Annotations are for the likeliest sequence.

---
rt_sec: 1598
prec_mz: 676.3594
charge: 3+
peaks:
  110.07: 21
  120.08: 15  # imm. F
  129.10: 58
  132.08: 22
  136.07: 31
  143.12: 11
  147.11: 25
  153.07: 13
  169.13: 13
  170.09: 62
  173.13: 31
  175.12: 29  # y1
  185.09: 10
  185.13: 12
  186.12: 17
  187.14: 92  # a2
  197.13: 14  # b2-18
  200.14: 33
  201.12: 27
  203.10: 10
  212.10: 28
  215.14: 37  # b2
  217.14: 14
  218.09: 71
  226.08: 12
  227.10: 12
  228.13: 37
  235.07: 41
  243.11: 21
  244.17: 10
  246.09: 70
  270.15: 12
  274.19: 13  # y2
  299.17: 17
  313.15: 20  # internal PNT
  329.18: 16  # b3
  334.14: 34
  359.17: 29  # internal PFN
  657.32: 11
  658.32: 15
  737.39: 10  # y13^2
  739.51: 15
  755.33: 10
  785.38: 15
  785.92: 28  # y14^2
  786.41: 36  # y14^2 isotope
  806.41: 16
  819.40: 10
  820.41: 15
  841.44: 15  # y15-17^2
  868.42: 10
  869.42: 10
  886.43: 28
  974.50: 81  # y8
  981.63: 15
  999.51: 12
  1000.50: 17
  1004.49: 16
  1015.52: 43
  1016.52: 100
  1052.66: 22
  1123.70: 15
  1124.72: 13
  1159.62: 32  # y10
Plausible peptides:
1) TLNQPNTVGKPFNNVEVR | 0.90
Modified residues: none
Error: -1.6 ppm
Bond coverage: 8 of 17
Stretches of unproven order: T1-L2, N6-V8, G9-K10, P11-E16

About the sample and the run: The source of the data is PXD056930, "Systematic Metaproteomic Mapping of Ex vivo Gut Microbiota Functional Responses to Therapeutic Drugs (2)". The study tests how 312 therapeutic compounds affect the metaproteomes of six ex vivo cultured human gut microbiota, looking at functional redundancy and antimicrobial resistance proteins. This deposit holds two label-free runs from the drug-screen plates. Conditions of this sample: organism: human gut metagenome; material: feces (ex vivo cultured gut microbiota). Protease for the digest: trypsin. Data were collected with HCD fragmentation on Orbitrap Exploris 480.